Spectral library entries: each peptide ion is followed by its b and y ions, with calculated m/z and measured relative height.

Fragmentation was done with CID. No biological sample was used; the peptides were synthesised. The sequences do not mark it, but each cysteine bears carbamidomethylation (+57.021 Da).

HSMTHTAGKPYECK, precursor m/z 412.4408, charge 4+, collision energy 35
147.113:34 "y1"
154.075:1 "y2++"
178.573:4 "b3++"
218.597:7 "y3++"
225.098:116 "b2"
229.097:7 "b4++"
256.115:5 "b7+++"
275.122:93 "b8+++"
294.478:6 "y7+++"
297.626:251 "b5++"
300.128:9 "y4++"
307.143:362 "y2"
317.820:16 "b9+++"
318.157:16 "y8+++"
348.150:112 "b6++"
348.655:999 "y5++"
350.171:146 "b10+++"
351.839:109 "y9+++"
356.139:26 "b3"
383.669:69 "b7++"
412.179:7 "b8++"
412.702:9 "y6++"
431.208:38 "y11+++"
436.186:141 "y3"
447.540:159 "b12+++"
457.186:126 "b4"
474.888:141 "y12+++"
476.227:97 "b9++"
476.731:514 "y8++"
503.899:479 "y13+++"
527.255:997 "y9++"
594.245:65 "b5"
595.785:36 "y10++"
599.249:168 "y4"
606.285:21 "b11++"
646.309:51 "y11++"
670.806:22 "b12++"
695.293:6 "b6"
696.302:340 "y5"
711.829:4 "y12++"
750.822:1 "b13++"
766.330:7 "b7"
823.352:9 "b8"
824.397:22 "y6"
881.419:23 "y7"
952.456:6 "y8"
1053.503:1 "y9"

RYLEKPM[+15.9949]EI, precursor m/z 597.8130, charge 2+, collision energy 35
261.145:18 "y2"
317.167:4 "y5++"
320.172:32 "b2"
345.700:7 "b5++"
394.227:31 "b6++"
408.180:42 "y3"
433.256:96 "b3"
438.231:33 "y7++"
467.744:116 "b7++"
505.233:616 "y4"
519.762:8 "y8++"
532.266:277 "b8++"
562.298:432 "b4"
633.328:139 "y5"
690.393:999 "b5"
762.370:25 "y6"
787.446:18 "b6"
875.454:24 "y7"
934.482:35 "b7"
1038.518:44 "y8"
1063.524:4 "b8"

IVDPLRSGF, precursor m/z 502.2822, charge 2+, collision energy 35
166.086:58 "y1"
213.160:310 "b2"
223.108:11 "y2"
310.140:21 "y3"
328.187:301 "b3"
338.692:41 "y6++"
391.232:19 "b7++"
396.206:172 "y7++"
419.743:105 "b8++"
425.239:6 "b4"
445.740:15 "y8++"
466.241:23 "y4"
538.324:7 "b5"
579.325:15 "y5"
676.378:479 "y6"
694.425:35 "b6"
781.457:10 "b7"
791.405:999 "y7"
838.478:90 "b8"
890.473:27 "y8"

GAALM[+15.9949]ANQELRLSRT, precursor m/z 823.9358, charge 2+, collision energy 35
276.167:19 "y2"
313.187:14 "b4"
363.199:43 "y3"
460.222:13 "b5"
476.283:117 "y4"
501.788:35 "y8++"
531.260:27 "b6"
558.810:30 "y9++"
586.298:23 "b11++"
594.328:98 "y10++"
632.384:31 "y5"
645.302:13 "b7"
686.356:48 "b13++"
724.388:33 "y12++"
745.468:249 "y6"
759.906:54 "y13++"
764.407:587 "b14++"
773.361:638 "b8"
795.425:999 "y14++"
874.510:9 "y7"
902.404:44 "b9"
1002.569:16 "y8"
1015.488:11 "b10"
1116.612:14 "y9"
1171.589:102 "b11"
1187.649:8 "y10"
1284.673:21 "b12"
1334.685:6 "y11"
1371.705:15 "b13"
1518.806:15 "y13"
1589.843:1 "y14"

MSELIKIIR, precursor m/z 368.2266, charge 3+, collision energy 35
144.605:1 "y2++"
175.119:14 "y1"
265.195:32 "y4++"
351.696:5 "b6++"
401.287:80 "y3"
408.238:2 "b7++"
442.800:147 "y7++"
461.206:18 "b4"
486.316:999 "y8++"
529.382:47 "y4"
574.291:14 "b5"
642.466:18 "y5"
702.385:3 "b6"
755.550:8 "y6"
815.470:1 "b7"

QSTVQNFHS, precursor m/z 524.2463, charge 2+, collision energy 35
216.098:40 "b2"
243.109:116 "y2"
317.146:28 "b3"
366.177:460 "y6++"
390.177:286 "y3"
416.214:280 "b4"
416.701:280 "y7++"
460.217:201 "y8++"
504.220:856 "y4"
544.273:29 "b5"
632.279:999 "y5"
658.315:35 "b6"
731.347:121 "y6"
805.384:31 "b7"
832.395:274 "y7"
919.427:47 "y8"
942.443:169 "b8"

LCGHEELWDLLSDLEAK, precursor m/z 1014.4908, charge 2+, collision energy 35
331.143:7 "b3"
347.193:56 "y3"
460.277:275 "y4"
468.202:144 "b4"
502.269:3 "y9++"
513.229:15 "b8++"
570.743:52 "b9++"
575.304:154 "y5"
595.309:26 "y10++"
597.245:301 "b5"
627.285:57 "b10++"
662.336:593 "y6"
683.827:24 "b11++"
716.372:8 "y12++"
726.288:453 "b6"
727.343:213 "b12++"
775.420:426 "y7"
780.893:5 "y13++"
784.856:46 "b13++"
839.372:711 "b7"
841.398:132 "b14++"
849.423:398 "y14++"
888.504:714 "y8"
905.919:44 "b15++"
941.438:80 "b16++"
957.949:359 "y16++"
1003.531:585 "y9"
1025.451:314 "b8"
1140.478:528 "b9"
1189.610:999 "y10"
1253.562:452 "b10"
1302.694:530 "y11"
1366.646:519 "b11"
1431.737:505 "y12"
1453.678:114 "b12"
1560.779:379 "y13"
1568.705:223 "b13"
1681.789:109 "b14"
1697.838:32 "y14"
1754.859:83 "y15"
1810.832:159 "b15"
1881.869:47 "b16"

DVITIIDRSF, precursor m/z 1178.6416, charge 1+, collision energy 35
328.187:1 "b3"
409.219:344 "y3"
429.234:32 "b4"
524.246:154 "y4"
542.318:29 "b5"
637.330:39 "y5"
655.403:19 "b6"
750.414:34 "y6"
770.429:6 "b7"
851.462:35 "y7"
926.531:232 "b8"
964.546:41 "y8"
1013.563:171 "b9"
1063.615:999 "y9"